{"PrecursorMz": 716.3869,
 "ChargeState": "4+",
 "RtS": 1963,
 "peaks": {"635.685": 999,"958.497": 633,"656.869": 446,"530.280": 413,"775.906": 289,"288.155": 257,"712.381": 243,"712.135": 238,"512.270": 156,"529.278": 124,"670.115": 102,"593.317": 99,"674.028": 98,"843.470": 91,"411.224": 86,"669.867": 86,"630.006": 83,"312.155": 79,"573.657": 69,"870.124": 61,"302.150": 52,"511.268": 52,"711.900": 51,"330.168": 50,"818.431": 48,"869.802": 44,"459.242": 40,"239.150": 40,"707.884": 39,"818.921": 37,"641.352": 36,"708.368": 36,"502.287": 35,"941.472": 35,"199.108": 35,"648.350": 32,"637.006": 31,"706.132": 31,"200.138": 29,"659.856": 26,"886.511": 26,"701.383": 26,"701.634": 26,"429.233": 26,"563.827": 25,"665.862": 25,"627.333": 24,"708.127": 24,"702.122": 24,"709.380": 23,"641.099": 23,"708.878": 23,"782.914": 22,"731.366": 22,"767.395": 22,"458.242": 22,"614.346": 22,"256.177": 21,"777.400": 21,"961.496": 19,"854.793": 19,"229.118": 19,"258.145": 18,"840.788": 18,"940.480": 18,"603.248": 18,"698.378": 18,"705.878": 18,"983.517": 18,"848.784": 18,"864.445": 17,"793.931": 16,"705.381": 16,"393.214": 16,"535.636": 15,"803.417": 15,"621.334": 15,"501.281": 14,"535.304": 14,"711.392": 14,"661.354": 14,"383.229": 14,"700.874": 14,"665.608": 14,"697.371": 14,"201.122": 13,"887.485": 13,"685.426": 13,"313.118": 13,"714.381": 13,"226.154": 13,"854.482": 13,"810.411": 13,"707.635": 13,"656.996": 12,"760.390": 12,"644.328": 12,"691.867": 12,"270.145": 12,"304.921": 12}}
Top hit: VRSLKGSDDIRAHDSPKIRSWRPW
Match probability: 0.99
Mods: none; Formula: C126H200N42O35; Calculated mass: 2861.5161 Da; Error: +0.8 ppm; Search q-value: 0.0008; Source protein: Myofilin (HERILL_LOCUS15006, A0A7R8V4S6); Location: 26-49; Species: Hermetia illucens; Order taken from the database: V1-R2, L4-K5, G6-D8, I10-R11, S15-R19, W21-R22, P23-W24
Interpreted peaks: 201.122 int SL; 226.154 int PK; 229.118 int DI; 239.150 b2-NH3; 256.177 b2; 302.150 y2; 614.346 b11²⁺; 635.685 y15³⁺; 641.352 b12-NH3²⁺; 644.328 y4; 648.350 y10-NH3²⁺; 656.869 y10²⁺; 674.028 y16³⁺; 705.381 y11-H2O²⁺; 705.878 y11-NH3²⁺; 709.380 b13-H2O²⁺; 711.392 b19³⁺; 712.135 precursor-NH3⁴⁺; 712.381 precursor-NH3⁴⁺ iso1; 714.381 y11²⁺; 731.366 y5; 760.390 y19³⁺; 767.395 b14-NH3²⁺; 775.906 b14²⁺; 782.914 y12²⁺; 810.411 b15-H2O²⁺; 818.431 y13²⁺; 840.788 y21³⁺; 843.470 b8; 869.802 y22³⁺; 887.485 y14-H2O²⁺; 940.480 b9-H2O; 941.472 b9-NH3; 958.497 b9; 983.517 y7-NH3

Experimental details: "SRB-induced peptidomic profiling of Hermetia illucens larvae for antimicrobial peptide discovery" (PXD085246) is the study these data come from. Origin (species): Hermetia illucens. Sample details: material: whole larvae; time: fifth-instar larvae, 24 h after challenge; treatment: untreated control; extract: 8 M urea lysate, ultrafiltration filtrate (peptides). There was no protease digestion in this experiment. Tandem mass spectra were obtained on Q Exactive HF-X by means of HCD fragmentation.